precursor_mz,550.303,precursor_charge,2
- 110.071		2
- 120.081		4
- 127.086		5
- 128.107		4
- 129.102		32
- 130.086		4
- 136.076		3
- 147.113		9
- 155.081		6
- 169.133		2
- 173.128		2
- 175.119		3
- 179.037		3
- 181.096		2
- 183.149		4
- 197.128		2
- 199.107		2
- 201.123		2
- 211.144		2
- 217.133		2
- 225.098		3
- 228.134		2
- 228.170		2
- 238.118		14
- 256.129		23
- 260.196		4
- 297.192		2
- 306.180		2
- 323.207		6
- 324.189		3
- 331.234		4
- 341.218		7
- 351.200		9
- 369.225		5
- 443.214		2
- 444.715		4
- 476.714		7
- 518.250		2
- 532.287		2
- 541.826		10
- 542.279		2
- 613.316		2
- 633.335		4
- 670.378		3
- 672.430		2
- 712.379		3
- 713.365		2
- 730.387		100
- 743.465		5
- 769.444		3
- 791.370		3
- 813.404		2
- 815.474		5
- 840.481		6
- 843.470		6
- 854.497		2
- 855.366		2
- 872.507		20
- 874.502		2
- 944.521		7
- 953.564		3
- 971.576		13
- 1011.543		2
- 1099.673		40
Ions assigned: 127.09 -> a(2); 136.08 -> imm. Y; 155.08 -> b(2); 175.12 -> y(1); 181.10 -> PT-18 internal; 183.15 -> LP-28 internal; 199.11 -> PT internal; 211.14 -> LP internal; 228.13 -> a(3); 238.12 -> b(3)-18; 256.13 -> b(3); 351.20 -> b(4)-18; 369.23 -> y(3); 532.29 -> y(4); 633.34 -> y(5); 713.37 -> y(6)-17; 843.47 -> y(7); 944.52 -> y(8)
Rank 1: GPTLPTYPPR with an M+1 precursor
Chance of being right: 0.90
Modified residues: none
Calculated mass: 1097.5869 Da
Bond coverage: 6 of 9
Measured neutral mass: 1098.591 Da (M+1 peak)

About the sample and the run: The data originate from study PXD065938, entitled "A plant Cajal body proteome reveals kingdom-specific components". Source species: Nicotiana benthamiana. Sample conditions: material: leaf nuclear fractions and isolated Cajal bodies; extract: fluorescence-activated sorted nuclei and particles, crosslink reversed; method: label-free, Orbitrap Exploris 480, top20 HCD; pooled peak list. The digesting enzyme was trypsin. Note that fragments of known charge are reported as if singly charged.